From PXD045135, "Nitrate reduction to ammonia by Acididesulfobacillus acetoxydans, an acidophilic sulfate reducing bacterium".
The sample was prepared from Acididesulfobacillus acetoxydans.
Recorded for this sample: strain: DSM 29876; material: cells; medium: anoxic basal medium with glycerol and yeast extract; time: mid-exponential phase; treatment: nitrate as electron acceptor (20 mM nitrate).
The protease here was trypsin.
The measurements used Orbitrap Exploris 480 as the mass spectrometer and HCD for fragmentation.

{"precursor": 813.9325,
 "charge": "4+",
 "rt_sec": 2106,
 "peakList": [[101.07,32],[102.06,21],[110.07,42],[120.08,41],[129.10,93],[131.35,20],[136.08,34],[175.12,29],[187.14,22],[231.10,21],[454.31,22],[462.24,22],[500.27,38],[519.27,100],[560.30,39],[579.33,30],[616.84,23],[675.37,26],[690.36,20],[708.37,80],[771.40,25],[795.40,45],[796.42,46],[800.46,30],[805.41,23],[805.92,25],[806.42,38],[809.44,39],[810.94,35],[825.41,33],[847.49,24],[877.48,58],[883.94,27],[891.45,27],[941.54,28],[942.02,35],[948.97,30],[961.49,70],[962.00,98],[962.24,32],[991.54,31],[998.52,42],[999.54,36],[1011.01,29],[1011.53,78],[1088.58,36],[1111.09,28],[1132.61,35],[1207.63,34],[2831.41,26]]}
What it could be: {"IFKENYPVQIVGVNLKEEPM(ox)TVEGFLSR": "90%"}
Elemental formula: C148H234N36O44S
Error: +3.3 ppm
Matched intensity: 35%
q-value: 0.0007
From protein: Peroxiredoxin (DEACI_2586, A0A8S0Y3B6)
Order not fixed by the main ion series: I1-Y6, P7-V8, G12-V22, G24-S27
Assignments:
y17++ isotope: 962.00
y6: 708.37
y17++: 961.49
b6: 795.40
Imm-F: 120.08
precursor-H2O++++: 809.44
b9++: 560.30
y10-CH4SO: 1088.58
Imm-Y: 136.08
Imm-Q: 101.07
b8: 991.54
y5: 579.33
y1: 175.12
b10++: 616.84
Imm-E: 102.06
y6-H2O: 690.36